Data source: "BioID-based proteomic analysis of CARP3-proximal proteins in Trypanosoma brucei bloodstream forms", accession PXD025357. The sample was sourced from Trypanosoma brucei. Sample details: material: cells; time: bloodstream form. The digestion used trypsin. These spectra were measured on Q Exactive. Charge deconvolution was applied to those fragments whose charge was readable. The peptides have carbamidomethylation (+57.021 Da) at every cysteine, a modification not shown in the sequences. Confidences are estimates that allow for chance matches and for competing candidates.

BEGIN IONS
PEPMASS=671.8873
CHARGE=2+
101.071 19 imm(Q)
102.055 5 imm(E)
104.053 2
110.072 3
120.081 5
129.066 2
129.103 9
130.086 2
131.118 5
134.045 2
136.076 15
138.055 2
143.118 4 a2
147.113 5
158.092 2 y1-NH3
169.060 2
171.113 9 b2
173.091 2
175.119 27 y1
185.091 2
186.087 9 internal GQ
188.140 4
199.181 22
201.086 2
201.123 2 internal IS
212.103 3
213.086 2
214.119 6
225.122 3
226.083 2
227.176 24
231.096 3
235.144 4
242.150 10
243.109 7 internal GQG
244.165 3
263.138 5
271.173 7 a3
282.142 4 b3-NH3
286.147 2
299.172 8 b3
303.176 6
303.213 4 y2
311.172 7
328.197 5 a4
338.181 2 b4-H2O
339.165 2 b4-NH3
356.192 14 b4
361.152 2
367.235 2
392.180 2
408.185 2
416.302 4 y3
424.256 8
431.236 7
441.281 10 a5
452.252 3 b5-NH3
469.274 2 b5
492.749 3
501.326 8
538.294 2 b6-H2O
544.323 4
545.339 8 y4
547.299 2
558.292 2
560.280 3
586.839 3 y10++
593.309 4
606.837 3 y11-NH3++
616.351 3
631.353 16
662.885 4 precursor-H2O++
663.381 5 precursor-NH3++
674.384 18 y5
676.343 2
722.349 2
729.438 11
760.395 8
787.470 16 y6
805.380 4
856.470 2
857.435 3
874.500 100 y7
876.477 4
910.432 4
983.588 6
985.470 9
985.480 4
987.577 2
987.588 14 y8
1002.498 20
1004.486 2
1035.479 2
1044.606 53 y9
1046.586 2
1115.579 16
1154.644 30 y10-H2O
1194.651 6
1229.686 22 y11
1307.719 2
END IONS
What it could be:
* LGQGISLEEIKR: 0.99
Modified residues: none | Monoisotopic mass: 1341.7616 Da | Backbone bonds with an ion: 11 of 11 | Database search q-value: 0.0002 | Organism: Trypanosoma brucei | Order taken from the database: none